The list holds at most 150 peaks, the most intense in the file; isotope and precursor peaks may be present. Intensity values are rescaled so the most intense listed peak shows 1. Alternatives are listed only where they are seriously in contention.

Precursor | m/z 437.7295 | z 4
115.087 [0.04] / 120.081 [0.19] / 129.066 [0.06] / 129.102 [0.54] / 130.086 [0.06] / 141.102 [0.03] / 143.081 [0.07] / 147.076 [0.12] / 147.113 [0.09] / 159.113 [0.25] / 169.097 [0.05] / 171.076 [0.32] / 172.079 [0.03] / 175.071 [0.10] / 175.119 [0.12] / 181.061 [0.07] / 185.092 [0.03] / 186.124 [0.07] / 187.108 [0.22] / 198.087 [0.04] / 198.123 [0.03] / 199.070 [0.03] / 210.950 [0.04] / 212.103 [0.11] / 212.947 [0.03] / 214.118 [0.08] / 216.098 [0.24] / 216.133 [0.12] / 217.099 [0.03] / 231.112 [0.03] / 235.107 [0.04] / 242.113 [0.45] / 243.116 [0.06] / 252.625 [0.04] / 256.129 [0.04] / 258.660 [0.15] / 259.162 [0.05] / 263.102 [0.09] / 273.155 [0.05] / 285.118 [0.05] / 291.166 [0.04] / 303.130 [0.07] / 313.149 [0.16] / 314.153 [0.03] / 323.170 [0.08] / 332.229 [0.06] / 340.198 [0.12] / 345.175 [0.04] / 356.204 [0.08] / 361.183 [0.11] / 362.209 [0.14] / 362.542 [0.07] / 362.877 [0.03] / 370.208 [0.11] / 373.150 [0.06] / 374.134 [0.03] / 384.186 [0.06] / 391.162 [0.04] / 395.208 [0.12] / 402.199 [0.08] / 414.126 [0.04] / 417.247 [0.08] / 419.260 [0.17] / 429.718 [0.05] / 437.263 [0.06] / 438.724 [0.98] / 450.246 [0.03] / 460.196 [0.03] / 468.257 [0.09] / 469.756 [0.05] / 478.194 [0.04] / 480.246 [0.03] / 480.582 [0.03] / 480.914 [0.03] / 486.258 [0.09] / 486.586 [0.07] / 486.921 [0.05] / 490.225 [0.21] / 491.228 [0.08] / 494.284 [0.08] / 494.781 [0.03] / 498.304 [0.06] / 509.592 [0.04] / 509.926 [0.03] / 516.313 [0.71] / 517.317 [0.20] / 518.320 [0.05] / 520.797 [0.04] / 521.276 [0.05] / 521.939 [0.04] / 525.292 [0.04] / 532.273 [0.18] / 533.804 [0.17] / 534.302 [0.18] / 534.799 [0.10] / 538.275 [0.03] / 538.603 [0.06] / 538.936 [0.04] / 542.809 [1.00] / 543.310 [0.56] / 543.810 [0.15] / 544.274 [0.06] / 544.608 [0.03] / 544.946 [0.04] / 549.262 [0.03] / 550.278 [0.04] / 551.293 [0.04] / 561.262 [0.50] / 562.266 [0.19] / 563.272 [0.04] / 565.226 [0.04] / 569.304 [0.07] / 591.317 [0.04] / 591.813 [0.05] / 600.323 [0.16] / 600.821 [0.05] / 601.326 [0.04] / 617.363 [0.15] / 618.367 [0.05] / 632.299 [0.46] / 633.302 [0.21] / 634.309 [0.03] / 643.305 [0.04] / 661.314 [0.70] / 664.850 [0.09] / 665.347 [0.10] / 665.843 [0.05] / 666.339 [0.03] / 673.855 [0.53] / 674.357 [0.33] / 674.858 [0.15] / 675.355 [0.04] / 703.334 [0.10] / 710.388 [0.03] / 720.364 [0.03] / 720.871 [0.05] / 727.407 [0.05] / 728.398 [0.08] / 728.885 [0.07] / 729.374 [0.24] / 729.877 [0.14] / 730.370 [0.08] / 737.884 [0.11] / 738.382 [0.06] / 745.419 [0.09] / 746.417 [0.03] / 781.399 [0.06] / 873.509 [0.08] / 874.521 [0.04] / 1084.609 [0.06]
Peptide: VSSQFDPNKQTPSGKK [99%]
Modifications: none; Monoisotopic mass: 1746.8901 Da; Precursor mass error: -0.7 ppm; Bond coverage: 14 of 15; Protein: Exosome complex component 10 (EXOSC10, Q01780); Location: 836-851; Taxon: Homo sapiens; Precursor neutral mass: 1746.889 Da; Residues whose order the peaks leave open: G14-K15
Ions assigned: y(1) at 147.113, y(3) at 332.229, y(4) at 419.260, y(5) at 516.313, y(5)(2+) at 258.660, y(6) at 617.363, y(7) at 745.419, y(8) at 873.509, y(9)(2+) at 494.284, y(10) at 1084.609, y(10)(2+) at 542.809, y(10)(3+) at 362.209, y(11)(2+) at 600.323, y(12)(2+) at 673.855, y(13)(2+) at 737.884, y(14)(2+) at 781.399, y(15)(3+) at 550.278, b(2) at 187.108, b(4) at 402.199, b(5) at 549.262, y(1)-18 at 129.102, y(1)-17 at 130.086, y(5)-18 at 498.304, y(7)-18 at 727.407, y(7)-17 at 728.398, y(10)-18(2+) at 533.804, y(11)-18(2+) at 591.317, y(11)-17(2+) at 591.813, y(12)-18(2+) at 664.850, y(12)-17(2+) at 665.347, y(13)-18(2+) at 728.885, y(13)-17(2+) at 729.374, b(2)-18 at 169.097, b(3)-18 at 256.129, b(4)-18 at 384.186, a(2) at 159.113, int. SS-28 at 147.076, int. SS at 175.071, int. PS at 185.092, int. GK at 186.124, int. SQ-18 at 198.087, int. PN at 212.103, int. SQ at 216.098, int. FD-28 at 235.107, int. PSG at 242.113, int. FD at 263.102, int. SGK at 273.155, int. SSQ-18 at 285.118, int. SSQ at 303.130, int. PNK at 340.198, int. PSGK at 370.208, int. QFD at 391.162, int. PNKQ at 468.257, int. SQFD at 478.194, int. PNKQT at 569.304, immonium F at 120.081, int. SQ 13C at 217.099, int. PSG 13C at 243.116, y(5)(2+) 13C at 259.162, y(10)(3+) 13C at 362.542, y(10)(3+) 13C2 at 362.877, y(9)(2+) 13C at 494.781, y(5) 13C at 517.317, y(5) 13C2 at 518.320, y(10)-18(2+) 13C at 534.302, y(10)-18(2+) 13C2 at 534.799, y(10)(2+) 13C at 543.310, y(10)(2+) 13C2 at 543.810, y(11)(2+) 13C at 600.821, y(11)(2+) 13C2 at 601.326, y(6) 13C at 618.367, y(12)-17(2+) 13C at 665.843, y(12)-17(2+) 13C2 at 666.339, y(12)(2+) 13C at 674.357, y(12)(2+) 13C2 at 674.858, y(12)(2+) 13C3 at 675.355, y(13)-17(2+) 13C at 729.877, y(13)(2+) 13C at 738.382, y(7) 13C at 746.417

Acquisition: Derived from Homo sapiens. The proteins had been digested by trypsin. Fragment ions were generated by HCD.